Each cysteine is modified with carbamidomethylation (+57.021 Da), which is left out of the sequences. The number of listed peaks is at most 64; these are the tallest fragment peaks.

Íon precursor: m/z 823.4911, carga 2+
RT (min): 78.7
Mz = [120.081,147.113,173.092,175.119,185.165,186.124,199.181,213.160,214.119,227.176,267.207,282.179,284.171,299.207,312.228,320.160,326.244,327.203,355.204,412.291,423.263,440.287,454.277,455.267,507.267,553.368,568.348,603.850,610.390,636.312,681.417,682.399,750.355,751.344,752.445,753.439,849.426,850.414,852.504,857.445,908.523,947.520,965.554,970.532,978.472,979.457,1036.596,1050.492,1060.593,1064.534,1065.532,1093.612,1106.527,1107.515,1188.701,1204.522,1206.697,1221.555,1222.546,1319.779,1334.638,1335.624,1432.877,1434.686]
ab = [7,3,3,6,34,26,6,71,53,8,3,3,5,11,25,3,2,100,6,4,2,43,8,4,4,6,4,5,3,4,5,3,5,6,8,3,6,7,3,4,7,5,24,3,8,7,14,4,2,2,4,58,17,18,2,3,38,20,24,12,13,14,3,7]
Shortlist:
- NVLIIGAGGVAQVVAHK (high, 99%)
Modifications: none
Theoretical neutral mass: 1644.9675 Da
Explained intensity: 55%
Bonds covered: 12 of 16
Source protein: Carboxynorspermidine dehydrogenase (Pden_2955, A1B695)
Precursor neutral mass: 1644.968 Da
Order not fixed by the main ion series: N1-V2, G9-V10, A11-V13
Peak identities:
- 147.113: y1
- 186.124: a2
- 199.181: int. LI-CO
- 214.119: b2
- 227.176: int. LI
- 284.171: y2
- 299.207: a3
- 326.244: int. VLI
- 327.203: b3
- 355.204: y3
- 412.291: a4
- 423.263: b4-NH3
- 440.287: b4
- 454.277: y4
- 553.368: b5
- 603.850: y13^2
- 610.390: b6
- 752.445: y7
- 908.523: y9
- 965.554: y10
- 1036.596: y11
- 1093.612: y12
- 1206.697: y13
- 1319.779: y14
- 1432.877: y15
Likely co-fragmented peptide: VLVIDGAEVNENFAR, charge 2, m/z 823.43; its peaks: y1 175.119, b2 213.160, b3 312.228, y4 507.267, y5 636.312, y6 750.355, y7 849.426, y10 1106.527, y11 1221.555, y12 1334.638

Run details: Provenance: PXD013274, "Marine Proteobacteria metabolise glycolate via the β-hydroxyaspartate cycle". The material is from Paracoccus denitrificans PD1222. Conditions of this sample: strain: PD1222; material: cells; time: mid-exponential phase; extract: SDS lysate, tryptic peptides (SP3). Digestion enzyme: trypsin. Tandem mass spectra were obtained on Q Exactive.